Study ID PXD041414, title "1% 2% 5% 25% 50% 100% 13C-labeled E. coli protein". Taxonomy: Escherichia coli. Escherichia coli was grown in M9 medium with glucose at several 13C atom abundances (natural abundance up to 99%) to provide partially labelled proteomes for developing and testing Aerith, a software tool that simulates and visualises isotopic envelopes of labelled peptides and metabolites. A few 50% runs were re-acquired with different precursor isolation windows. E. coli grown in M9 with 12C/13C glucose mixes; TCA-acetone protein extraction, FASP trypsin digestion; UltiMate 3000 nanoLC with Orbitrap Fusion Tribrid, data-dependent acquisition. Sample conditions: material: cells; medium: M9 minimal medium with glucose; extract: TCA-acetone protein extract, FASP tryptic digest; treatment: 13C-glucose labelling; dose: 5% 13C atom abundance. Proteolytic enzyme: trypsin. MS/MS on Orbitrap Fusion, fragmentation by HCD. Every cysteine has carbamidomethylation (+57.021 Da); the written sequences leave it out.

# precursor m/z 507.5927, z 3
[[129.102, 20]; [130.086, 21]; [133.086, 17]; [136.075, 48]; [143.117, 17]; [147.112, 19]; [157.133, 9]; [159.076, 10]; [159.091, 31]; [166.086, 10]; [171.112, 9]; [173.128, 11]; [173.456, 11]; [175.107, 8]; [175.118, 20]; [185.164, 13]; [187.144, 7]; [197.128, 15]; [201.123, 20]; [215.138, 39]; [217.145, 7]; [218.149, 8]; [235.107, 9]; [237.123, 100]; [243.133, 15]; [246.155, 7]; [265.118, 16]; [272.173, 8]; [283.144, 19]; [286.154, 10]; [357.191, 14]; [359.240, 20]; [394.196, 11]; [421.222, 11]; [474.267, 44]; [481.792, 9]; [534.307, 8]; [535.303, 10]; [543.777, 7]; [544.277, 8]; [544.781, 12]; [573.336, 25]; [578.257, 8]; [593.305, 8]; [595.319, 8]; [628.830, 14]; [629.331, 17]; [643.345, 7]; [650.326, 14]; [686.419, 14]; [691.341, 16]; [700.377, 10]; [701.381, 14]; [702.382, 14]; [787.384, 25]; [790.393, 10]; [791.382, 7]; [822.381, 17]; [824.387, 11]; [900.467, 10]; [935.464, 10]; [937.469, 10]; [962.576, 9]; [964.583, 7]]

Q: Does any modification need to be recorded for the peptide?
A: No, there is none to report.

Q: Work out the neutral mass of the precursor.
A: 1519.756 Da, found by subtracting 1.00728 from the m/z and multiplying the difference by 3.

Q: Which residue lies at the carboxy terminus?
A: Arginine (R)

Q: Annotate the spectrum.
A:
ion	m/z
y1	175.118
y4	535.303
y5	650.326
y6	787.384
y6++	394.196
y7	900.467
y8++	543.777
y10++	628.830
b2	265.118
a2	237.123
int AVW	357.191
immonium Y	136.075
immonium W	159.091
y8++ iso1	544.277
y10++ iso1	629.331

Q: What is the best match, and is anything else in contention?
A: TYAVWLHDFNVR (very high)

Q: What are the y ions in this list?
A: y1, y4, y5, y6, y7, y8 and y10.

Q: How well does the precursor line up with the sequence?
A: Error -0.6 ppm vs. calculated m/z 507.5930.

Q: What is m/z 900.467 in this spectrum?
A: The peak at m/z 900.467 is assigned to y7, which represents the last 7 residues (LHDFNVR), charge 1+.

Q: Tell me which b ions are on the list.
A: b2.